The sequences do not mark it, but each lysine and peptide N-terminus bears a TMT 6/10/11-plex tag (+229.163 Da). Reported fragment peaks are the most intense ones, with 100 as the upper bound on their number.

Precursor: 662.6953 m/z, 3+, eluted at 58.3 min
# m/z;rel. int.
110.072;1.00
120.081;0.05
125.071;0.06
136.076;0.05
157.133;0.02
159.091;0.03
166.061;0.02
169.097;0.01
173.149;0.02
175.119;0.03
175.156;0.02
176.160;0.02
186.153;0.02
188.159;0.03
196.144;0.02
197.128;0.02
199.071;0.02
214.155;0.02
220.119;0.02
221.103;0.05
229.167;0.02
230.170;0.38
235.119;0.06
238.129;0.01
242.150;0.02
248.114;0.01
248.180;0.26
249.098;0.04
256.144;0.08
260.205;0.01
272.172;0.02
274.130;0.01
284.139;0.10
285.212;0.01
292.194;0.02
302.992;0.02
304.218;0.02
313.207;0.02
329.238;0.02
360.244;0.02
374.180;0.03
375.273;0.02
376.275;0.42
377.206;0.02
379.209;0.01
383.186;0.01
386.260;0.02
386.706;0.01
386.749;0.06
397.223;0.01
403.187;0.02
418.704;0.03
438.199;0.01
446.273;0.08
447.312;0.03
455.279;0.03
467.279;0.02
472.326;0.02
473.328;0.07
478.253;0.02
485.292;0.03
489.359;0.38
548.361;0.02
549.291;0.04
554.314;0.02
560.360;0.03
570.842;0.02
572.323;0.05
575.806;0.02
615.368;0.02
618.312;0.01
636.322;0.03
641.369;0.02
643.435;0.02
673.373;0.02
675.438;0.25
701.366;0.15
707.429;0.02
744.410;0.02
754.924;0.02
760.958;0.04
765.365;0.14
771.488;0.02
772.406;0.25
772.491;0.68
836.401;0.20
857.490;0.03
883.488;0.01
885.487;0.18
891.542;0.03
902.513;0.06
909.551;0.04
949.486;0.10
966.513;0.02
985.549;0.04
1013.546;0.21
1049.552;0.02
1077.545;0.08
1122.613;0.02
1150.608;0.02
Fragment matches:
  376.275 y1 +K
  489.359 y2 +L
  675.438 y3 +W
  772.491 y4 +P
  386.749 y4²⁺
  909.551 y5 +H
  455.279 y5²⁺
  754.924 y11²⁺
  377.206 b1 +M[Oxidation]
  478.253 b2 +T
  549.291 b3 +A
  636.322 b4 +S
  765.365 b5 +E
  836.401 b6 +A
  949.486 b7 +L
  1077.545 b8 +Q
  485.292 b3-CH4SO
  572.323 b4-CH4SO
  618.312 b4-H2O
  701.366 b5-CH4SO
  772.406 b6-CH4SO
  885.487 b7-CH4SO
  1013.546 b8-CH4SO
  1150.608 b9-CH4SO
  1049.552 a8
  641.369 precursor-CH4SO³⁺
  214.155 int(LQ-CO)
  235.119 int(HP)
  242.150 int(LQ)
  256.144 int(PW-CO)
  284.139 int(PW)
  379.209 int(LQH)
  397.223 int(PWL)
  110.072 H immonium
  159.091 W immonium
  230.170 intact tag
Call: M[Oxidation]TASEALQHPWLK
Match confidence: high, 99%
PTMs: oxidation on M1 | Error: -8.5 ppm | Intensity explained: 74% | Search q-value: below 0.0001 | Species: Equus caballus | Observed mass: 1985.064 Da | Order not fixed by the main ion series: none

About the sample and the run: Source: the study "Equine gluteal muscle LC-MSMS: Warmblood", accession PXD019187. Biological source: Equus caballus. The proteins had been digested by trypsin. The experiment used Q Exactive HF as its mass spectrometer.